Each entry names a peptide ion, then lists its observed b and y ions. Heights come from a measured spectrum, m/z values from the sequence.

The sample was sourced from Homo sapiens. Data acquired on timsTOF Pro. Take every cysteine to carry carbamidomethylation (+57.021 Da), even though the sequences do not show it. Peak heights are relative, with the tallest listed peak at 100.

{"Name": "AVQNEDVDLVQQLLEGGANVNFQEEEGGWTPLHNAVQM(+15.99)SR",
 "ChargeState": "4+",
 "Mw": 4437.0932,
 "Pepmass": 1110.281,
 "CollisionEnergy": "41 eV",
 "mass_to_charge": [413.21,542.26,657.28,756.35,871.38,958.45,1083.53,1173.53,1211.59,1223.07,1280.09,1344.12,1372.63,1493.69,1678.29],
 "intensity": [74,50,89,56,51,82,28,89,49,100,54,68,68,93,98],
 "annotation": ["b4","b5","b6","b7","b8","y8","b10","y20(2+)","b11","y21(2+)","y22(2+)","y24(2+)","y25(2+)","y27(2+)","y30(2+)"]}

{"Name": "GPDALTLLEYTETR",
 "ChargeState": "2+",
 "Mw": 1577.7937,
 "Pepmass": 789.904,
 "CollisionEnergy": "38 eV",
 "mass_to_charge": [270.11,341.15,405.21,454.23,506.26,555.28,668.36,669.32,781.45,798.36,910.49,911.45,1024.53,1125.58,1238.66],
 "intensity": [43,69,66,47,69,64,45,45,16,30,67,76,66,100,59],
 "annotation": ["b3","b4","y3","b5","y4","b6","b7","y5","b8","y6","b9","y7","y8","y9","y10"]}

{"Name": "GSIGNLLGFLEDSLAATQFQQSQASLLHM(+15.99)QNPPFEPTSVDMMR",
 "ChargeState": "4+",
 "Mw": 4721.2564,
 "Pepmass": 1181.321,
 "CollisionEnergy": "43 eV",
 "mass_to_charge": [552.23,651.30,655.38,703.83,738.33,760.85,859.47,936.43,972.55,1101.59,1123.52,1223.07,1266.59,1303.65,1406.64],
 "intensity": [80,33,72,100,50,49,10,36,75,35,95,46,51,37,36],
 "annotation": ["y4","y5","b7","y12(2+)","y6","y13(2+)","b9","y8","b10","b11","y19(2+)","y21(2+)","y22(2+)","b13","y12"]}

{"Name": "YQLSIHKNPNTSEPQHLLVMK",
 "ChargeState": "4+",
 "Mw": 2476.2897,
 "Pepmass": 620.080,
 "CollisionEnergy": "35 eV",
 "mass_to_charge": [292.13,370.73,377.22,483.28,490.31,603.39,740.45,805.40,965.56,994.50,1181.63],
 "intensity": [72,77,52,100,53,79,87,26,52,83,46],
 "annotation": ["b2","y6(2+)","y3","y8(2+)","y4","y5","y6","b14(2+)","y8","b17(2+)","y10"]}

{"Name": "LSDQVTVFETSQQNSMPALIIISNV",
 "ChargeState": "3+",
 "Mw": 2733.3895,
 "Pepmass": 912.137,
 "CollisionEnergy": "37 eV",
 "mass_to_charge": [316.15,319.16,432.25,444.21,543.28,658.41,743.39,890.46,939.59,1120.55],
 "intensity": [82,37,46,100,63,65,48,43,30,41],
 "annotation": ["b3","y3","y4","b4","b5","y6","b7","b8","y9","b10"]}

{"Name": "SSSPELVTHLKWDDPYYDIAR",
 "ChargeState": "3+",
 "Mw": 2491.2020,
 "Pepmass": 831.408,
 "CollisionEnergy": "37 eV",
 "mass_to_charge": [262.10,449.23,474.27,488.20,590.32,637.33,657.29,683.36,700.35,721.34,740.88,777.88,798.39,800.39,801.40,846.41,846.92,896.94,897.45,946.47,1003.01,1012.47,1067.53,1116.06,1127.50,1159.55,1159.58,1179.64,1313.58],
 "intensity": [54,63,74,51,36,100,32,42,59,70,43,58,52,37,91,40,50,46,78,42,42,82,47,67,27,80,36,31,23],
 "annotation": ["b3","y7(2+)","y4","b5","b11(2+)","y5","y10(2+)","b12(2+)","b7","y11(2+)","b13(2+)","y12(2+)","b14(2+)","y6","b8","y13(2+)","b15(2+)","y14(2+)","y7","y15(2+)","y16(2+)","y8","y17(2+)","y18(2+)","y9","b20(2+)","y19(2+)","b11","y10"]}

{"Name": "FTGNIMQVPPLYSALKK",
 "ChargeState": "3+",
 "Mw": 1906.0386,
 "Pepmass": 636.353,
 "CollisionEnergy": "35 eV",
 "mass_to_charge": [420.19,460.28,508.81,533.27,546.36,558.34,664.31,709.42,792.37,822.51,891.44,919.56,1016.61,1115.68,1198.63],
 "intensity": [61,92,84,48,74,51,68,92,100,46,50,64,98,61,35],
 "annotation": ["b4","y8(2+)","y9(2+)","b5","y5","y10(2+)","b6","y6","b7","y7","b8","y8","y9","y10","b11"]}

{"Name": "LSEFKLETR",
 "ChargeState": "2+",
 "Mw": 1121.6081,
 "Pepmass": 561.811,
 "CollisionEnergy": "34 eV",
 "mass_to_charge": [276.17,405.21,477.23,518.29,646.39,793.46,922.50,1009.53],
 "intensity": [64,34,31,100,65,39,29,31],
 "annotation": ["y2","y3","b4","y4","y5","y6","y7","y8"]}

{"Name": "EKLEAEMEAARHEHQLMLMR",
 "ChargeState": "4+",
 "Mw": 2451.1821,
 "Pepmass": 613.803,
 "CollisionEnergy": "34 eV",
 "mass_to_charge": [419.24,464.75,500.27,550.28,571.31,663.37,711.37,791.43,811.41,831.39,928.49,941.45,976.97,1041.49,1098.03,1194.59],
 "intensity": [60,13,45,85,46,77,100,90,79,42,16,16,43,54,49,35],
 "annotation": ["y3","y7(2+)","b4","y4","b5","y5","y11(2+)","y6","y13(2+)","b14(2+)","y7","y15(2+)","y16(2+)","y17(2+)","y18(2+)","y9"]}

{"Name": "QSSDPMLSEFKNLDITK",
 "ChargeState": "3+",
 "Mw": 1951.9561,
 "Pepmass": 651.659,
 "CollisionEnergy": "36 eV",
 "mass_to_charge": [646.25,703.40,719.88,768.41,831.49,853.41],
 "intensity": [61,48,100,85,74,28],
 "annotation": ["b6","y6","y12(2+)","y13(2+)","y7","b15(2+)"]}